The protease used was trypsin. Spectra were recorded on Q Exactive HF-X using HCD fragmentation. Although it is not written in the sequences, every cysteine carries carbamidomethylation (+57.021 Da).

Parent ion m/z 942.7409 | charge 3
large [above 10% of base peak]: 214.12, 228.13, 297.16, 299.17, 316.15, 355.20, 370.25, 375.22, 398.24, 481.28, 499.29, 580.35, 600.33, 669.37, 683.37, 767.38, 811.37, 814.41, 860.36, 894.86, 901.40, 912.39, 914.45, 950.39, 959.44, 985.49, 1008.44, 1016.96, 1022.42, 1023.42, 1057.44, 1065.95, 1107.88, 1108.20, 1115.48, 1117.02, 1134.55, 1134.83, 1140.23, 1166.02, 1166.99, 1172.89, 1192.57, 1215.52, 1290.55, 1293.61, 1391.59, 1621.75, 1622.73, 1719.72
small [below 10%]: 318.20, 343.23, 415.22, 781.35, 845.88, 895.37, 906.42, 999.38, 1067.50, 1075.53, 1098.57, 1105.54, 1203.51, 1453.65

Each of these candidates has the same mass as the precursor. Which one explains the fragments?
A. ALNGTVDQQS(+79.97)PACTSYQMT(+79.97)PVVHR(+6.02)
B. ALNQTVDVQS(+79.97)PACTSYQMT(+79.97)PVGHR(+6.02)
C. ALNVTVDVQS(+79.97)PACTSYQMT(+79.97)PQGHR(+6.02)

Chosen: C (ALNVTVDVQS(+79.97)PACTSYQMT(+79.97)PQGHR(+6.02)).

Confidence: almost certain, 99%
Annotated peaks:
mz,ion
600.33,y5
299.17,b3
860.36,y14 2+
683.37,y6-H3PO4
375.22,y3
370.25,a4
1065.95,y18-H3PO4 2+
811.37,y14-H3PO4 2+
398.24,b4
814.41,y7-H3PO4
214.12,int(NV)
1621.75,y14-H3PO4
1166.02,y20-H3PO4 2+
1719.72,y14
228.13,int(LN)
1115.48,y19-H3PO4 2+
481.28,b5-H2O
1008.44,y17-H3PO4 2+
316.15,int(TVD)
1293.61,y11-H3PO4
912.39,y7
1023.42,y8-NH3
1391.59,y11
1290.55,y10
1192.57,y10-H3PO4
499.29,b5
1203.51,y9
1453.65,y12-H3PO4
1105.54,y9-H3PO4
318.20,y2
999.38,y16-NH3 2+
781.35,y6
415.22,int(VTVD)